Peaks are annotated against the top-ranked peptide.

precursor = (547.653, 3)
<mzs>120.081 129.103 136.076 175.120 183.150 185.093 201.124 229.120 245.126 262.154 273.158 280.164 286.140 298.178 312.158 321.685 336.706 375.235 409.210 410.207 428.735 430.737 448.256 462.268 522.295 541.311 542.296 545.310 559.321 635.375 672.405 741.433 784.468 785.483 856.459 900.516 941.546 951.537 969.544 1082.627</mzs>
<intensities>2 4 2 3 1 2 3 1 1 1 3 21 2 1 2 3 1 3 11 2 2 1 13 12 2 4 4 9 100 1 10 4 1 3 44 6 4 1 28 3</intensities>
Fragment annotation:
y1 +R 175.12
y2 +S 262.15
y3 +L 375.24
y4 +S 462.27
y5 +P 559.32
y5++ 280.16
y6 +L 672.41
y6++ 336.71
y7 +I 785.48
y8 +D 900.52
b4 448.26
b5 +P 545.31
b5++ 273.16
b6++ +P 321.69
b7 +V 741.43
b8 +D 856.46
b8++ 428.74
b9 +I 969.54
b10 +L 1082.63
y2-NH3 245.13
y5-H2O 541.31
y5-NH3 542.30
b9-H2O 951.54
a9 941.55
internal PS 185.09
internal SL 201.12
internal DI 229.12
internal LPS 298.18
internal PVD 312.16
internal PPVD 409.21
internal PPVDI 522.30
internal PPVDIL 635.38
Y immonium 136.08
Peptide matches:
* KGVYPPVDILPSLSR (confidence 99%)
Modifications: none
Chemical formula: C76H125N19O21
Theoretical neutral mass: 1639.9297 Da
Cleavages seen: 11 of 14
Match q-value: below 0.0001
Protein: A-type ATP synthase subunit B (atpB, Q6LYE6)
Residues: 341-355
Precursor neutral mass: 1639.937 Da
Order not fixed by the main ion series: K1-Y4

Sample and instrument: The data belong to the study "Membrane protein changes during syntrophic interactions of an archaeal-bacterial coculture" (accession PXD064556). Organisms in this study: Nitratidesulfovibrio vulgaris str. Hildenborough and Methanococcus maripaludis S2. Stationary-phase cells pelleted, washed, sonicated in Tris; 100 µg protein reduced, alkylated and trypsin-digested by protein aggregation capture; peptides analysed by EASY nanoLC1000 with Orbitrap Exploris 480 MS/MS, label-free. Proteolysis: trypsin. Acquisition: HCD on Orbitrap Exploris 480.